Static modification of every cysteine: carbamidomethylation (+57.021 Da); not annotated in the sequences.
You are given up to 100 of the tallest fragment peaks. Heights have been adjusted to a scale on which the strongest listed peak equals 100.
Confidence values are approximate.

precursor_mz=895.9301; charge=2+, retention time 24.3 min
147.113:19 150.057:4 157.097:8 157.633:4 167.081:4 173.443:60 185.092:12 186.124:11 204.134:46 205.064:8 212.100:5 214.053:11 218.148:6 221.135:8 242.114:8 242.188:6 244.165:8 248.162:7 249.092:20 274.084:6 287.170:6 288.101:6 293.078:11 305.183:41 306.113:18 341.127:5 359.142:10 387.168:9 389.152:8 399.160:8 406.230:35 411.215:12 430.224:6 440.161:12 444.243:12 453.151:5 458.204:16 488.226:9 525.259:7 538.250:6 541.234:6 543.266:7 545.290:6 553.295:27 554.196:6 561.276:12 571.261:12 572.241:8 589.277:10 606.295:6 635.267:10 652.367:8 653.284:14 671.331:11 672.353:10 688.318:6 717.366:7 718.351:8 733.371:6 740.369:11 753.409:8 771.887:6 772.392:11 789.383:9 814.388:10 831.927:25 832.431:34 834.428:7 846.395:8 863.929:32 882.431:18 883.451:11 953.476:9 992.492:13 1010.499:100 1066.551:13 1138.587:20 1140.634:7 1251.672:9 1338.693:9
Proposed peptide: TM[+15.9949]GM[+15.9949]SLKPCTVFTTGK 0.99
Molecular formula: C75H127N19O25S3 | Error: +2.4 ppm | Share of listed intensity explained: 48% | Bond coverage: 13 of 15 | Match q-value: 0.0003 | Protein: phosphoenolpyruvate--glycerone phosphotransferase (dhaK, D5RCT7) | Observed mass: 1789.846 Da
Matched peaks: 147.113 -> y1, 185.092 -> b2-CH4SO, 186.124 -> y2-H2O, 204.134 -> y2, 242.114 -> b3-CH4SO, 249.092 -> b2, 287.170 -> y3-H2O, 288.101 -> b3-H2O, 305.183 -> y3, 306.113 -> b3, 389.152 -> b4-CH4SO, 406.230 -> y4, 453.151 -> b4, 458.204 -> int(PCTV), 553.295 -> y5, 561.276 -> y10-NH3++, 652.367 -> y6, 753.409 -> y7, 771.887 -> y14++, 772.392 -> y14++ M+1, 863.929 -> parent-CH4SO++, 992.492 -> y9-H2O, 1010.499 -> y9, 1138.587 -> y10, 1251.672 -> y11, 1338.693 -> y12

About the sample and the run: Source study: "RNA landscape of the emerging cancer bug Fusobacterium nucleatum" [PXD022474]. In terms of species, the sample is from Fusobacterium nucleatum subsp. nucleatum ATCC 23726. Experimental condition: strain: ATCC 23726. Digestion was done with trypsin. Measured on Orbitrap Fusion (HCD).